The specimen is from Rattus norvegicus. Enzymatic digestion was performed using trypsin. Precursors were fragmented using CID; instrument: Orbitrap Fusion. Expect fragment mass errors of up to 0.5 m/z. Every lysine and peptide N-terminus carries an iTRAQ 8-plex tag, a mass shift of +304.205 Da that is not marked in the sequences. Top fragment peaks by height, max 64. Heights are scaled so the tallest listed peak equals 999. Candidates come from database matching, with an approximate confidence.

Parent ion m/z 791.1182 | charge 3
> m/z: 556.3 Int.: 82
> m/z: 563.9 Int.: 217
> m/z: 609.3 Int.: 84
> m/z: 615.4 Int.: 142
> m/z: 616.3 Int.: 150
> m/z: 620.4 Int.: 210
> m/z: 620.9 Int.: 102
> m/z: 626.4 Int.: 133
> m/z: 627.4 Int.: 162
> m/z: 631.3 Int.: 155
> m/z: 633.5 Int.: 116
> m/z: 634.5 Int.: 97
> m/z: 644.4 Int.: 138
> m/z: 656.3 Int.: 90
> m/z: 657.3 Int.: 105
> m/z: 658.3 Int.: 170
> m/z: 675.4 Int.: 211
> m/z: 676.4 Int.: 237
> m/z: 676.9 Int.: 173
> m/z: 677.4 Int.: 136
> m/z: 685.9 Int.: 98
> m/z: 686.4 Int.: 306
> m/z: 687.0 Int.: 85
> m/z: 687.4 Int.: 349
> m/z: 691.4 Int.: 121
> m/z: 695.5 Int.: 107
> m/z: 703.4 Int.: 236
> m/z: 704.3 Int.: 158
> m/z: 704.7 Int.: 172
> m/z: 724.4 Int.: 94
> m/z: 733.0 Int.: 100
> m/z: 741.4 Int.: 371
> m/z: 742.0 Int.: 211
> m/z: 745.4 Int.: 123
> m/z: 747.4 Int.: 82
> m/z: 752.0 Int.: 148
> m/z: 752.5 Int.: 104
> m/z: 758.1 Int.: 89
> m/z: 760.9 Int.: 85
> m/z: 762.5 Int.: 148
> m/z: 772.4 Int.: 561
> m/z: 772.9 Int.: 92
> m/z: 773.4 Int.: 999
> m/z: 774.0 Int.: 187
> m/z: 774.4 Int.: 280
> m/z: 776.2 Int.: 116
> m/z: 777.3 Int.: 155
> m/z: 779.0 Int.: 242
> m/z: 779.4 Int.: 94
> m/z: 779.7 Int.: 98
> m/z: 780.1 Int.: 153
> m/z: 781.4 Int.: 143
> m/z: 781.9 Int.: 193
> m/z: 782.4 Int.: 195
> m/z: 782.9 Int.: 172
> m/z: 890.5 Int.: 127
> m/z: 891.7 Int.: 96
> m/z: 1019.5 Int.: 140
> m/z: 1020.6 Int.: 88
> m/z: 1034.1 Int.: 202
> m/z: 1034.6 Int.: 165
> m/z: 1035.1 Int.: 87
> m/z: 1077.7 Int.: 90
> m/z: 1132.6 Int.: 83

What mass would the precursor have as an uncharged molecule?
First m/z − 1.00728, then × 3: 2370.333 Da.

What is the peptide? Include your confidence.
MKEEIIEVFVQELR (99%)

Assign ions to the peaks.
644.4: y(5); 741.4: b(7)²⁺; 752.5: y(12)²⁺; 773.4: y(6)-H2O; 890.5: y(7); 1019.5: y(8); 1020.6: y(8) iso1; 1132.6: y(9)

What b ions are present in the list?
b7.

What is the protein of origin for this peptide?
Vasodilator-stimulated phosphoprotein (Vasp, F7EWC1), residues 433 to 446 (shared; other genes: 1).

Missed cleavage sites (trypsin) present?
1 skipped, after K2.

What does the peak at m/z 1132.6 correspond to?
m/z 1132.6 is y(9): the last 9 residues (IEVFVQELR), charge 1+.